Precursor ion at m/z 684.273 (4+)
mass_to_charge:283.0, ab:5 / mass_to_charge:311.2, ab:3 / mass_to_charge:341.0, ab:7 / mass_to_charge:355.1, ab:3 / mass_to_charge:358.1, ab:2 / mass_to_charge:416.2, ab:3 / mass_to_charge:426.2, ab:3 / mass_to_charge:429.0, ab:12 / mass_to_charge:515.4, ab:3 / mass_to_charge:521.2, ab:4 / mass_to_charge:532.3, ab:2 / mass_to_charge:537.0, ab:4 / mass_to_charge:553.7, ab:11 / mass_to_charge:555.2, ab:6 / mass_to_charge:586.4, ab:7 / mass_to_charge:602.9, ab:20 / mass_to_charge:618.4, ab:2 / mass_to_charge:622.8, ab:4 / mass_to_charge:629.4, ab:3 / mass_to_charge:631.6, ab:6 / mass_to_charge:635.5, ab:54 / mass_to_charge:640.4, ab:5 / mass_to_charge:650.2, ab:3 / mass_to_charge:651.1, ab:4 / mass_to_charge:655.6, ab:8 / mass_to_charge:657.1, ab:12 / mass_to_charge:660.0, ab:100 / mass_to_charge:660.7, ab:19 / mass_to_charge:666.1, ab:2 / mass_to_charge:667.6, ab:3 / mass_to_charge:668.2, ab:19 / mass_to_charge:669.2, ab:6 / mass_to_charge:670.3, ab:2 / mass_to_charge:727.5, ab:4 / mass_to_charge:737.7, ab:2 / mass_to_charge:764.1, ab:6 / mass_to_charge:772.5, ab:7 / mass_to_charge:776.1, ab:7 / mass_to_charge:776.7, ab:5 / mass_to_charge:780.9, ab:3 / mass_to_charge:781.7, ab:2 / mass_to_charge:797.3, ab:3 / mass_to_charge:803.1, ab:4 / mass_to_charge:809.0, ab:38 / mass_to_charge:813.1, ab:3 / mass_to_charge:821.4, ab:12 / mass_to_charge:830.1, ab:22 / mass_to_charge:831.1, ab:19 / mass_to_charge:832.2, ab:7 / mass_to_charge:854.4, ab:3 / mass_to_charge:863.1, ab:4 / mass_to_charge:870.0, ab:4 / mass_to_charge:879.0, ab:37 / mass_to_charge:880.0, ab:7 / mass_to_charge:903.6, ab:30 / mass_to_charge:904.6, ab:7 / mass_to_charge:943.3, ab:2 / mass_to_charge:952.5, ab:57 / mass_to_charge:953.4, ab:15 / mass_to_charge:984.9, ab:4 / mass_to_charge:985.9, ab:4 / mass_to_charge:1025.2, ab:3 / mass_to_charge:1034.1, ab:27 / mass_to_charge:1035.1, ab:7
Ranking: {"FYDEIYFDS(+79.97)DS(+79.97)EDEDKTVTKK": 0.70, "FYDEIYFDS(+79.97)DSEDEDKT(+79.97)VTKK": 0.15, "FYDEIYFDSDS(+79.97)EDEDKT(+79.97)VTKK": 0.05}
Protein: E2F-associated phosphoprotein (Eapp, Q5BU09)
Organism: Mus musculus
Explained peaks (best match):
311.2 → b2
426.2 → b3
555.2 → b4
602.9 → y15-H3PO4 3+
635.5 → y15 3+
657.1 → y16-H3PO4 3+
660.0 → parent-H3PO4 4+
668.2 → b5
669.2 → b5 M+1
809.0 → y19 3+
821.4 → y13 2+
830.1 → y14-H3PO4 2+
879.0 → y14 2+
903.6 → y15-H3PO4 2+
952.5 → y15 2+
984.9 → y16-H3PO4 2+
1034.1 → y16 2+

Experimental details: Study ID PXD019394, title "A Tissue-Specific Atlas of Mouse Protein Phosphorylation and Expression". Sample source (organism): Mus musculus. Sample conditions: run type: fraction series; material: testis; extract: phosphopeptides, SCX-IMAC enrichment; fraction: 9. The sample was digested using trypsin. Mass spectrometer: LTQ Orbitrap. Fragmentation method: CID. Fragments were measured at unit resolution, so match them within 0.5 m/z.